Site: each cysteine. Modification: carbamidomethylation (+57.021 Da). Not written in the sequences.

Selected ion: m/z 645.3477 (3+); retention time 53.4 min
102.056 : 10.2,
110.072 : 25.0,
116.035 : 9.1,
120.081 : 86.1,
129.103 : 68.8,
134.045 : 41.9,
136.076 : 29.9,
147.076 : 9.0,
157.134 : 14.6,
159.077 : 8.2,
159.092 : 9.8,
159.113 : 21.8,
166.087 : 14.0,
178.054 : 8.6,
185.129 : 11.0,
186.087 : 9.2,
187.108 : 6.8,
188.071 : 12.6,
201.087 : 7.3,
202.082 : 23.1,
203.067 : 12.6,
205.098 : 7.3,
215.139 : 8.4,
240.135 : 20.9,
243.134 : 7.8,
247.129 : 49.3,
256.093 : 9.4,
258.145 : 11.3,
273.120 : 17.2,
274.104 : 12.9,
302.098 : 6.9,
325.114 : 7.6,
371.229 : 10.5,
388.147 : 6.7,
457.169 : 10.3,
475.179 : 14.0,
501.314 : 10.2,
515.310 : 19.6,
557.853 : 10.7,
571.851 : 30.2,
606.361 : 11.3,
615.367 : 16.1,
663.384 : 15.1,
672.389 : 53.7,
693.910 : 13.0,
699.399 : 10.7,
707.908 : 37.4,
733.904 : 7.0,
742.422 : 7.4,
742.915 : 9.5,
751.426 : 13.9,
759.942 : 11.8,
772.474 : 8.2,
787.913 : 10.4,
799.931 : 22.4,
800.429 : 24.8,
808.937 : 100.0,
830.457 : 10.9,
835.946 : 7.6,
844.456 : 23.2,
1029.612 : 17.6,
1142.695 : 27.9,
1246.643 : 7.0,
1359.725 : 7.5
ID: KEIFLRELISNASDAID [about even, 50%] or KEIFLRELISNASDALD [about even, 50%]
I/L variants: identical fragment masses.
Measured neutral mass: 1933.021 Da
Peak annotations for the leading candidate: 808.94: b14²⁺; 120.08: imm F; 672.39: b11²⁺; 247.13: y2; 134.05: y1; 707.91: b12²⁺; 571.85: b9²⁺; 1142.70: b9; 800.43: b14-NH3²⁺; 844.46: b15²⁺; 202.08: SN internal; 799.93: b14-H2O²⁺; 240.14: b2-H2O; 515.31: b8²⁺; 1029.61: b8; 273.12: SNA internal; 615.37: b10²⁺; 663.38: b11-H2O²⁺; 157.13: AI-CO internal; 751.43: b13²⁺; 274.10: ASD internal; 203.07: SD internal; 606.36: b10-H2O²⁺; 258.15: b2; 185.13: AI internal; 699.40: b12-NH3²⁺; 371.23: b3; 102.06: imm E; 742.92: b13-NH3²⁺; 256.09: ASD-H2O internal; 186.09: NA internal; 116.04: y1-H2O; 215.14: EI-CO internal; 159.08: AS internal; 243.13: EI internal; 835.95: b15-NH3²⁺; 742.42: b13-H2O²⁺; 388.15: NASD internal

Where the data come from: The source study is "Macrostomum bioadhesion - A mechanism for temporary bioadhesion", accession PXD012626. This sample is of Macrostomum lignano origin. Experimental condition: strain: DV1; material: tail tissue; extract: deglycosylated. Digestion protease: Lys-N. MS2 spectra: HCD, acquired on Q Exactive.